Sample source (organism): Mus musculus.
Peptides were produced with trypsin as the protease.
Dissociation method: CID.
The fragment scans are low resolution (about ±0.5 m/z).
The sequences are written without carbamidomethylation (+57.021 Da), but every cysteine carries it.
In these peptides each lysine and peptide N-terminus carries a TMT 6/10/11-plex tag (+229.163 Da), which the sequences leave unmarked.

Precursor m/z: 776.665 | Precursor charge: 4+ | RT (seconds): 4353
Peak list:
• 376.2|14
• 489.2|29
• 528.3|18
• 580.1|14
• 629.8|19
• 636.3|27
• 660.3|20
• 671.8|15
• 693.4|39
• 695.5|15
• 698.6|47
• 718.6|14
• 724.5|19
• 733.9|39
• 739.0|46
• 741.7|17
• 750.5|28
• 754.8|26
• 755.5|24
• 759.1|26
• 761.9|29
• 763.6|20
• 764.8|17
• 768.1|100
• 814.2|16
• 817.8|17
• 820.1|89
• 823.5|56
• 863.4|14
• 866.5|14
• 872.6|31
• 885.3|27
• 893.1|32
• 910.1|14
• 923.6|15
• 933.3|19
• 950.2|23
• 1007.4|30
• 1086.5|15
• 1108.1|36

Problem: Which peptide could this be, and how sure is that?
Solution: QGLYELSANNFELHVSQGNHFIK - secure

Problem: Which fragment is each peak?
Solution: y(1) = 376.2 | y(2) = 489.2 | b(3) = 528.3 | y(8)++ = 580.1 | y(9)++ = 629.8 | y(3) = 636.3 | y(15)+++ = 671.8 | y(16)+++ = 695.5 | y(10)++ = 698.6 | b(11)++ = 733.9 | y(11)++ = 754.8 | b(20)+++ = 823.5 | b(21)+++ = 872.6 | y(13)++ = 893.1 | b(22)+++ or y(22)-H2O+++ = 910.1 | b(14)++ = 923.6 | b(6) = 933.3 | y(14)++ = 950.2 | y(15)++ or b(16)-H2O++ = 1007.4 | y(17)++ = 1086.5

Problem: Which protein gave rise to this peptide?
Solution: Thioredoxin domain-containing protein 5 (Txndc5, Q91W90), residues 175 to 197.

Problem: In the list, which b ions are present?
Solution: b3, b6, b11, b14, b20 and b21.

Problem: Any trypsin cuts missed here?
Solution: Zero missed sites.